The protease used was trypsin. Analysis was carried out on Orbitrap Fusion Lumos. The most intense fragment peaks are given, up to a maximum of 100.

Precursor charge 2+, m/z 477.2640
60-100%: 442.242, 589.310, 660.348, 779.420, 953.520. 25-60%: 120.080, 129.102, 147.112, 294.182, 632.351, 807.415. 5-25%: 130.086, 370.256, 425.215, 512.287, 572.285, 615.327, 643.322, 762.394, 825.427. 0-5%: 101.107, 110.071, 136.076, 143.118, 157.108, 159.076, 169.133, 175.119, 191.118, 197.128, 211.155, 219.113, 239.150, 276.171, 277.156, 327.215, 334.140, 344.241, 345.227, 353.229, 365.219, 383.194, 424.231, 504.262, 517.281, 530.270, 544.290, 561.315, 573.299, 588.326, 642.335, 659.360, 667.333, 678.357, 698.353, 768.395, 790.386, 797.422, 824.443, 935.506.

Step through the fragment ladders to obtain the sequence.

From precursor m/z 477.2640 and charge 2+, the neutral mass comes to 952.513 Da.

The y ions, taken from the C-terminus, build up from water plus a proton (19.018):
y1 147.112: +128.094 = K
y2 294.182: +147.070 = F
y3 365.219: +71.037 = A
y4 512.287: +147.068 = F
y? 698.353: +186.066 = a mass that would fit W, or A + D, or E + G
y? 797.422: +99.069 = V
Mass difference, last y ion to MH+: 156.10 = R

Here is the b series, read from the N-terminus and starting from a proton (1.007):
b? 327.215: +326.208 = a gap, left open
b? 442.242: +115.027 = D
b? 589.310: +147.068 = F
b? 660.348: +71.038 = A
b? 807.415: +147.067 = F
Subtracting water and the last b ion from MH+: 128.10 = K

Between the cleavages of b 327.215 and y 698.353, by the precursor mass: 71.04 = A

It matches RVADFAFK, which is 952.513 Da by calculation.

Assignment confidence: almost certain
Peak labels:
  660.348 b6
  442.242 b4
  779.420 a7
  589.310 b5
  953.520 parent
  632.351 a6
  120.080 Imm-F
  147.112 y1
  807.415 b7
  129.102 y1-H2O
  294.182 y2
  130.086 y1-NH3
  425.215 b4-NH3
  643.322 b6-NH3
  512.287 y4
  572.285 b5-NH3
  276.171 y2-H2O
  365.219 y3
  561.315 a5
  327.215 b3
  219.113 internal-FA
  334.140 internal-ADF
  424.231 b4-H2O
  698.353 y6
  797.422 y7
  191.118 internal-FA-CO
  277.156 y2-NH3
  790.386 b7-NH3
  239.150 b2-NH3
  101.107 Imm-K
  642.335 b6-H2O